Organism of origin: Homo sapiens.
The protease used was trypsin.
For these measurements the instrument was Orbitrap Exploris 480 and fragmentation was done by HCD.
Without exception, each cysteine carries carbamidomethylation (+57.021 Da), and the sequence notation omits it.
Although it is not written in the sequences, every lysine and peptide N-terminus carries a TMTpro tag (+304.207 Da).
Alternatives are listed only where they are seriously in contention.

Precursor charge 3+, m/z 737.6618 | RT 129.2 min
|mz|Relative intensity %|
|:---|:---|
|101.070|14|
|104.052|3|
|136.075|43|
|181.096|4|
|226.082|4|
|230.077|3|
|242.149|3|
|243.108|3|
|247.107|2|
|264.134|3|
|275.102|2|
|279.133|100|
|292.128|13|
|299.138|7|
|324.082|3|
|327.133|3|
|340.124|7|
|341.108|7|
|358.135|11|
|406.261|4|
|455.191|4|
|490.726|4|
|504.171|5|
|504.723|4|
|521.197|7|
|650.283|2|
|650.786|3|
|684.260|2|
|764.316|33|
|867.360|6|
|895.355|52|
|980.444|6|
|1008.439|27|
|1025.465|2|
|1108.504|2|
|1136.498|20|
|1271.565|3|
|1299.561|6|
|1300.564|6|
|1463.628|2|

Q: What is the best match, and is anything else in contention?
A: TY[Phospho]DMIQYYQNDIPY
Posterior probability: 99%

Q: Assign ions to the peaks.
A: Imm-Q (101.070); Imm-M (104.052); Imm-Y (136.075); int ND (230.077); int IQ (242.149); int QN (243.108); int QY-CO (264.134); y2 (279.133); int QY (292.128); int YY-CO (299.138); int YY (327.133); int QND (358.135); b1 (406.261); int QYY (455.191); int YQND (521.197); b3 (764.316); a4 (867.360); b4 (895.355); a5 (980.444); b5 (1008.439); a6 (1108.504); b6 (1136.498); a7 (1271.565); b7 (1299.561); b7 13C (1300.564)

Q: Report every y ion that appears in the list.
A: y2.

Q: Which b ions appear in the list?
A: b1, b3, b4, b5, b6 and b7.